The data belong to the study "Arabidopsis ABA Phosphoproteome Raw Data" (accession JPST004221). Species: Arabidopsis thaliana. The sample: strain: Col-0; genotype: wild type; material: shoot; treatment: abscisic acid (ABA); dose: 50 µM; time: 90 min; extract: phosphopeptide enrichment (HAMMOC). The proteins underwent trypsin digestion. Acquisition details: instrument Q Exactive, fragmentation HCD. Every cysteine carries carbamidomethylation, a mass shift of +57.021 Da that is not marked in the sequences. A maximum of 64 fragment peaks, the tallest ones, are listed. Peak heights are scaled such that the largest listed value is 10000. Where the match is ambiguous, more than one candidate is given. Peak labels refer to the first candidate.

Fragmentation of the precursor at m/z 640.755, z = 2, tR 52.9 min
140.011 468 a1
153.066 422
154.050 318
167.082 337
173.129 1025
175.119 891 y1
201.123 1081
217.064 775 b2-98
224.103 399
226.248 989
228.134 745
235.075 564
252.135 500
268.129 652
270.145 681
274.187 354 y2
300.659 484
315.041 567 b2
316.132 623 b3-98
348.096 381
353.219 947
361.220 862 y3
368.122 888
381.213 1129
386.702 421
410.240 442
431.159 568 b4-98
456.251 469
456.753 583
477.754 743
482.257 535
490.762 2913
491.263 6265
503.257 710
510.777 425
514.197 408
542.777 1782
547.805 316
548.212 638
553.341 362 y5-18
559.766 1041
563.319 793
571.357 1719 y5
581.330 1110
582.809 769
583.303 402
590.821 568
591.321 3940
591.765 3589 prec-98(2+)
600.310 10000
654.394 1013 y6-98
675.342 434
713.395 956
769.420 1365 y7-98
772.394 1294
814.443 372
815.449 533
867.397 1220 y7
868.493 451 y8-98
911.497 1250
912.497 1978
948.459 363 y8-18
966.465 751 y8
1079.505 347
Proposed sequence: S(+79.97)M(+15.99)VDT(+79.97)PLSVR
How sure: 0.99
Formula: C46H83N13O23P2S; Monoisotopic mass: 1279.4921 Da; Intensity explained: 23%; Bonds covered: 6 of 9; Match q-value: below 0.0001; Observed mass: 1279.495 Da; Residues the ladder does not order: S1-M2, D4-T5, P6-L7